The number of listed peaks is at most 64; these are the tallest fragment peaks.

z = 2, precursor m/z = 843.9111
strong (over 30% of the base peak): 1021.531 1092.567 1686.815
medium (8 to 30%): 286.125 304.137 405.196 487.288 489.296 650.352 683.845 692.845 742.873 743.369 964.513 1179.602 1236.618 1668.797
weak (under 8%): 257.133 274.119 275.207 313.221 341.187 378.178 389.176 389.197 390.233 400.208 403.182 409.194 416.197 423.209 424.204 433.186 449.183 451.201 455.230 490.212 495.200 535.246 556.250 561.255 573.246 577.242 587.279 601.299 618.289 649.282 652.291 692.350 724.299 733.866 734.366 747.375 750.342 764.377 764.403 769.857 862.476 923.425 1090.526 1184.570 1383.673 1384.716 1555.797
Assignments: 275.21 [y2 +KK], 390.23 [y3 +D], 487.29 [y4 +P], 650.35 [y5 +Y], 764.40 [y6 +N], 964.51 [y8 +SI], 1021.53 [y9 +G], 1092.57 [y10 +A], 1179.60 [y11 +S], 1236.62 [y12 +G], 1383.67 [y13 +F], 692.35 [y13^2], 742.87 [y14^2 +T], 1555.80 [y15 +A], 304.14 [b3 +MAT], 451.20 [b4 +F], 923.43 [b10], 747.38 [y6-NH3], 683.85 [y13-NH3^2], 733.87 [y14-H2O^2], 734.37 [y14-NH3^2], 286.13 [b3-H2O], 433.19 [b4-H2O], 490.21 [b5-H2O], 577.24 [b6-H2O], 423.21 [a4], 1686.82 [precursor]
Putative peptide: MATFGSAGSINYPDKK (99%)
Elemental formula: C74H115N19O24S
Theoretical neutral mass: 1685.8083 Da
Intensity explained: 68%
Bond coverage: 13 of 15
Taxon: Homo sapiens
Neutral mass: 1685.808 Da

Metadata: The sample was sourced from Homo sapiens. Sample details: material: cerebral cortex; clinical group: chronic traumatic encephalopathy; extract: sarkosyl-insoluble fraction. The proteins underwent trypsin digestion. Acquisition was done on timsTOF Pro.